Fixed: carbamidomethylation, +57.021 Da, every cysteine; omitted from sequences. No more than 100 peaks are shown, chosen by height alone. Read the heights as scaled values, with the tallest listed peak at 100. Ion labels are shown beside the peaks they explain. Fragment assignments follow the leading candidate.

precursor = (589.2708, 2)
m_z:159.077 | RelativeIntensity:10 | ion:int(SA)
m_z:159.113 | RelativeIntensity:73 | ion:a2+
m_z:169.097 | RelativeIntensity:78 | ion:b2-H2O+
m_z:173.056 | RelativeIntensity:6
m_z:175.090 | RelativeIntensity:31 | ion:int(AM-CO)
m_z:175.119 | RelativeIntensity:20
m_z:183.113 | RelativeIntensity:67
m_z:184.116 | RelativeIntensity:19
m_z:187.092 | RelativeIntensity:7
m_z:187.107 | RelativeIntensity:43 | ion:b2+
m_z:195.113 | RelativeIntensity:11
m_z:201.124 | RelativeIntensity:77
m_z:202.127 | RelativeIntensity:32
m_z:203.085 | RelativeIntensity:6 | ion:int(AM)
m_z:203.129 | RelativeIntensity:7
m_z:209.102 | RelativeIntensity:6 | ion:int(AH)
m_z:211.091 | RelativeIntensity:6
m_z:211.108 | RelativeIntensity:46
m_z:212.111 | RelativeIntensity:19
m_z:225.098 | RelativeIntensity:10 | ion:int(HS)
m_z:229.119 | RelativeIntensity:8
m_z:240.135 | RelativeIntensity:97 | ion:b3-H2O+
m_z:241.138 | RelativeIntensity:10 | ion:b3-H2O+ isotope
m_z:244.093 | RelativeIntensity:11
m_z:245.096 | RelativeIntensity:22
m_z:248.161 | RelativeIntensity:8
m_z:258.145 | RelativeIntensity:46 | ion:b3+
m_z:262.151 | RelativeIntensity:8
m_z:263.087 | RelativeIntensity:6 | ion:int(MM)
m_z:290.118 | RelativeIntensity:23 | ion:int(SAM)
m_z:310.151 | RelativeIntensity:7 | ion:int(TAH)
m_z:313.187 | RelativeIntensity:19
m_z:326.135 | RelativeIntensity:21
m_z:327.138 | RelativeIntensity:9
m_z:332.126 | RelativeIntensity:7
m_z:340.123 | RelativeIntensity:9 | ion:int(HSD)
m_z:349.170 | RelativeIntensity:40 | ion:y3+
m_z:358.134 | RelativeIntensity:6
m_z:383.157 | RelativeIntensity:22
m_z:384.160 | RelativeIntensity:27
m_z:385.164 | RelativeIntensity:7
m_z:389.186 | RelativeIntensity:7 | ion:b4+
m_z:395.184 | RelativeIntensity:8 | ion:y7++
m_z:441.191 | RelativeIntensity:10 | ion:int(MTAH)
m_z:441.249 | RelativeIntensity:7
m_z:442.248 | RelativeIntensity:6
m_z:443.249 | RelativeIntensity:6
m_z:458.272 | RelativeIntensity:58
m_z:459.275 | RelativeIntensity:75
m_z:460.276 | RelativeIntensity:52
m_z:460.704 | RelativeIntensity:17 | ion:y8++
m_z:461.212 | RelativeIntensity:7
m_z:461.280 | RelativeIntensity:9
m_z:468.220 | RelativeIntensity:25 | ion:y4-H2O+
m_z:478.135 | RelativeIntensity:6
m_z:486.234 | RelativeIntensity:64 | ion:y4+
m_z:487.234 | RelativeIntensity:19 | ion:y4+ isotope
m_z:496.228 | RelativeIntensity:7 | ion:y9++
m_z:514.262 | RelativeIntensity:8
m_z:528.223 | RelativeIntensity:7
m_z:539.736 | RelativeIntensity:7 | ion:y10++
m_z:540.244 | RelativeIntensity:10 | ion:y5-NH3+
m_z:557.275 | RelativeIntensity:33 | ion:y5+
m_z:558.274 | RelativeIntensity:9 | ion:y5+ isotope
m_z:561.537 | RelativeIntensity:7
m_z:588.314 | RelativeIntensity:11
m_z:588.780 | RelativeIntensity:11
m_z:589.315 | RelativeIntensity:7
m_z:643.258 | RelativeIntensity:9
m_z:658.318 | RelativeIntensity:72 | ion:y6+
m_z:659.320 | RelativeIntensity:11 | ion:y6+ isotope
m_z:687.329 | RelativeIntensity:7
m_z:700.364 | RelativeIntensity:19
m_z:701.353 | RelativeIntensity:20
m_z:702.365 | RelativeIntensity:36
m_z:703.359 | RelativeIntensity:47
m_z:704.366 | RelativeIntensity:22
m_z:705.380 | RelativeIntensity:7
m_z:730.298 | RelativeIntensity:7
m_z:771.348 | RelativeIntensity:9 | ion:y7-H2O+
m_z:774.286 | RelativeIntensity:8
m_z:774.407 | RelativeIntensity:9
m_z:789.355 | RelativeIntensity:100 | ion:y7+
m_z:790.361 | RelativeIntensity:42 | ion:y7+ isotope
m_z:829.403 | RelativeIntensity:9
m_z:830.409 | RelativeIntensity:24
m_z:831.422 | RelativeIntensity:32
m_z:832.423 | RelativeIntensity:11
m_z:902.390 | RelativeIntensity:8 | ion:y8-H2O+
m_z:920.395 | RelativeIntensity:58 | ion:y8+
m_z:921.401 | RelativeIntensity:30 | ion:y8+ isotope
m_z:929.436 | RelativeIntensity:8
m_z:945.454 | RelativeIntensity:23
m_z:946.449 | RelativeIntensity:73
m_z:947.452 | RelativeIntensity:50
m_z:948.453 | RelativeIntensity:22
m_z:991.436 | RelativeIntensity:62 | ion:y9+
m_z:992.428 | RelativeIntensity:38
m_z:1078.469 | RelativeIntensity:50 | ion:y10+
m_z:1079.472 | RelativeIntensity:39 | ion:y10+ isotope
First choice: VSAMMTAHSDK
Match confidence: very strong, 99%
Mods: none
Elemental formula: C47H80N14O17S2
Bond coverage: 8 of 10
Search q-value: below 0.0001
Protein match: Iron-sulfur cluster carrier protein (SPO1803, Q5LSG5)
Position in protein: 73-83
Species: Ruegeria pomeroyi
Order not shown by the fragments: S9-K11

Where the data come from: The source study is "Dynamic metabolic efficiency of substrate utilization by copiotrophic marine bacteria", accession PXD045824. Organisms in this study: Alteromonas macleodii and Ruegeria pomeroyi DSS-3. Protease: trypsin. For these measurements the instrument was Orbitrap Fusion.